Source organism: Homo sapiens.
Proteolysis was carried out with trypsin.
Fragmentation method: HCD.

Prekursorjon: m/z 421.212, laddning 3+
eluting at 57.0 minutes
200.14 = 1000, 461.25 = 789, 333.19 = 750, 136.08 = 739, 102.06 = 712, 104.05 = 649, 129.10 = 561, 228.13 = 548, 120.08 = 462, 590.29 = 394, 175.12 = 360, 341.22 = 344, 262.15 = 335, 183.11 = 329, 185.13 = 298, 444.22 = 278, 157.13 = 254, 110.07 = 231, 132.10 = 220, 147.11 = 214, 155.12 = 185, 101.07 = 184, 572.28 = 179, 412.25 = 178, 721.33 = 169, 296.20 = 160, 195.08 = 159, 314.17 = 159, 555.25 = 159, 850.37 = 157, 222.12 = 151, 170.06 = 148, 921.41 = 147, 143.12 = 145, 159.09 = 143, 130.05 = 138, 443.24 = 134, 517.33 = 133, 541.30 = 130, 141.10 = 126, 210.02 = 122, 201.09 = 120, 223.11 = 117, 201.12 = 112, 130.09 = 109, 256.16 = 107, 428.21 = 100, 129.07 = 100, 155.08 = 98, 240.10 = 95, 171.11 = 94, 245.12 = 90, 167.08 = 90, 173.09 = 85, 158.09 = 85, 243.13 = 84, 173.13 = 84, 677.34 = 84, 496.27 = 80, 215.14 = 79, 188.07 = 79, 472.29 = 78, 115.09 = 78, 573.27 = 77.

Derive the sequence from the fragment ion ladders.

Precursor neutral mass is 1260.614 Da (m/z 421.212, charge state 3+).

For the y series, read from the C-terminus and start from water plus a proton (19.018):
y1 175.12: +156.10 = R
y2 262.15: +87.03 = S
y3 333.19: +71.04 = A
y4 461.25: +128.06 = Q
y5 590.29: +129.04 = E
y6 721.33: +131.04 = M
y7 850.37: +129.04 = E
y8 921.41: +71.04 = A
Delta mass, final y ion to intact peptide (MH+): 340.21 = a stretch of undetermined residues

The b series goes from the N-terminus, and its starting value is a proton (1.007):
b2 228.13: +227.12 = perhaps A + R, or L/I + N, or Q + V (order unknown)
b3 341.22: +113.09 = L/I
b4 412.25: +71.03 = A
b5 541.30: +129.05 = E

These steps get as far as [227.12 Da]LAEMEQASR, leaving the gaps open. L stands for leucine or isoleucine, which have the same mass.

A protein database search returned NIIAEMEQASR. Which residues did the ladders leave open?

227.12 Da is NI, whose residues add up to 227.127.
Peptide mass: 1260.613 Da (calculated).

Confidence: 0.99
Assigned peaks: imm Q = 101.07; imm E = 102.06; imm M = 104.05; int. IA-CO = 157.13; y1-NH3 = 158.09; int. AE-CO = 173.09; y1 = 175.12; int. IA = 185.13; a2 = 200.14; int. AE = 201.09; y4-H2O++ = 222.12; b2 = 228.13; y2-NH3 = 245.12; y2 = 262.15; int. IAE = 314.17; y3 = 333.19; b3 = 341.22; b4 = 412.25; y4-H2O = 443.24; y4-NH3 = 444.22; y4 = 461.25; b5 = 541.30; y5-H2O = 572.28; y5-NH3 = 573.27; y5 = 590.29; y6 = 721.33; y7 = 850.37; y8 = 921.41